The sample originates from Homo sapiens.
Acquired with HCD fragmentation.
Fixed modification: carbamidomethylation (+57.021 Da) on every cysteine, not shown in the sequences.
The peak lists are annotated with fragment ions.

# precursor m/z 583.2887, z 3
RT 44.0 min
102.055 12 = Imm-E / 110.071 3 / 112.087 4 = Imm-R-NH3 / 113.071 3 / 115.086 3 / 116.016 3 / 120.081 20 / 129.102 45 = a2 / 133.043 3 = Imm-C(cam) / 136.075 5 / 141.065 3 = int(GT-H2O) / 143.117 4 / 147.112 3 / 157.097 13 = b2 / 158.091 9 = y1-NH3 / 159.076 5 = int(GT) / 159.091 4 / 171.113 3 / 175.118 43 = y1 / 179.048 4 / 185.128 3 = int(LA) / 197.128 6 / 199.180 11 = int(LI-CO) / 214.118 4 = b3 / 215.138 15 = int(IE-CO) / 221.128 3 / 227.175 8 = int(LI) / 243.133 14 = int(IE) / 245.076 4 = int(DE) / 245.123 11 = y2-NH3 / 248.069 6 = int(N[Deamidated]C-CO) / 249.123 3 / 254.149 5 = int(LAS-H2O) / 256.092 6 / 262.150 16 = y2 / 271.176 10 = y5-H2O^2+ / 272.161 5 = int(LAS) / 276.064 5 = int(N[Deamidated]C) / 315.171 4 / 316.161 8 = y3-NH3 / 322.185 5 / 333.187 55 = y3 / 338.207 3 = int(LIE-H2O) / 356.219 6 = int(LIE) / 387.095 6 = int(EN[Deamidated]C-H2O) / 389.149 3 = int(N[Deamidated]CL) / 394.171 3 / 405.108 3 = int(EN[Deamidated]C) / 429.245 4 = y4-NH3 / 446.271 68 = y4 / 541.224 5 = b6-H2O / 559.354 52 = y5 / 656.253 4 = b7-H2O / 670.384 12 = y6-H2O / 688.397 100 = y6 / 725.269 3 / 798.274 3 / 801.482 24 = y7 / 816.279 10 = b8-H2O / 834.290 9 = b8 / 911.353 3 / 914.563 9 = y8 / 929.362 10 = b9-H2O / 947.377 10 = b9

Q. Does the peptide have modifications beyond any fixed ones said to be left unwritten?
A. Yes. Modification(s): deamidation on N7.

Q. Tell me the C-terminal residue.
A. It is arginine (R).

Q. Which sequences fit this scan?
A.
1) GVGTDEN[Deamidated]CLIEILASR (confidence 99%)